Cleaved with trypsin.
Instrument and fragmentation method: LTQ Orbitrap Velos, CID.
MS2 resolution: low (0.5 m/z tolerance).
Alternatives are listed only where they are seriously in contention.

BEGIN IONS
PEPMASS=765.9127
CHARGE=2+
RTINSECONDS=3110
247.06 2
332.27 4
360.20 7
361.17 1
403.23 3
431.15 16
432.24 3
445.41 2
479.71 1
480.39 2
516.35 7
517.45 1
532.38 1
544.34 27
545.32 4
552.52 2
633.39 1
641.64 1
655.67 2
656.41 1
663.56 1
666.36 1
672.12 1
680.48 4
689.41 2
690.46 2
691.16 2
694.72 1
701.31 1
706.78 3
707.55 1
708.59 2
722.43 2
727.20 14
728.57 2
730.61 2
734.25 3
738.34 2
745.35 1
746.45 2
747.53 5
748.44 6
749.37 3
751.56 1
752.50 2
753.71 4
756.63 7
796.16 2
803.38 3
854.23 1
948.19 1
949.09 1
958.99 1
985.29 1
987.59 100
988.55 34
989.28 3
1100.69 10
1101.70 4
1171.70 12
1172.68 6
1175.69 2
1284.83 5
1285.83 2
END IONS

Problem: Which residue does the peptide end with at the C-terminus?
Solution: Arginine, i.e. R.

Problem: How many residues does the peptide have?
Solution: Peptide length = 14 residues.

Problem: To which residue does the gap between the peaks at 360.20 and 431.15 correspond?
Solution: With a residue mass of 71.04, alanine (A) matches the gap of 70.95.

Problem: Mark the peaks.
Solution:
ion	m/z
y7	803.38
y9	987.59
y10	1100.69
y11	1171.70
y12	1284.83
b2	247.06
b3	360.20
b4	431.15
b5	544.34
a3	332.27
a5	516.35
b3 iso1	361.17
b4 iso1	432.24
b5 iso1	545.32
y9 iso1	988.55
y10 iso1	1101.70
y11 iso1	1172.68
y12 iso1	1285.83

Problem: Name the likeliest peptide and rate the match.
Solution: M[Oxidation]VIAIPSGITEVER - near certain

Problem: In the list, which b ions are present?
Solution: b2, b3, b4 and b5.

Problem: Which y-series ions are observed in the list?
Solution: y7, y9, y10, y11 and y12.